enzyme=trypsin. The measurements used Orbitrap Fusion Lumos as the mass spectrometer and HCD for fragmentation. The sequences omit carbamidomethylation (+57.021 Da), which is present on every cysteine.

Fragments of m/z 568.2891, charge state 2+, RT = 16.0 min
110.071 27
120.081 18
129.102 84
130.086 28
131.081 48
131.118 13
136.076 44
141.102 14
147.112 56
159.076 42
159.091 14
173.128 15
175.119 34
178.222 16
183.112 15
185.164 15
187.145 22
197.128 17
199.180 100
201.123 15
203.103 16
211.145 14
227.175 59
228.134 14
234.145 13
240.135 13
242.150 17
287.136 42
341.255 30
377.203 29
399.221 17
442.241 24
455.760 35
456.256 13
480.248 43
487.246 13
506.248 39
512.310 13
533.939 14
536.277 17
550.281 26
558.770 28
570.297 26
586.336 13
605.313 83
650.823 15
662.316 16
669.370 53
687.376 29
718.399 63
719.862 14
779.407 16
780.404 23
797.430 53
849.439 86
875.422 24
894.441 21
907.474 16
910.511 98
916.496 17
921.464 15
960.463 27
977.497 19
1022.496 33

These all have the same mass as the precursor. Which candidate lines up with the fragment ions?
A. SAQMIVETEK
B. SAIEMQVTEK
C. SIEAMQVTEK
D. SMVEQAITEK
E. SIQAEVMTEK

The peptide is SAQMIVETEK (A). Ion matches (b and y): 9 for A, 4 for B, 3 for C, 2 for D and 3 for E.

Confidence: 99%
Labelled peaks:
  129.102 y1-H2O
  130.086 y1-NH3
  131.081 a2
  147.112 y1
  159.076 b2
  287.136 b3
  377.203 y3
  480.248 y8-H2O++
  506.248 y4
  605.313 y5
  718.399 y6
  849.439 y7
  960.463 y8-NH3
  977.497 y8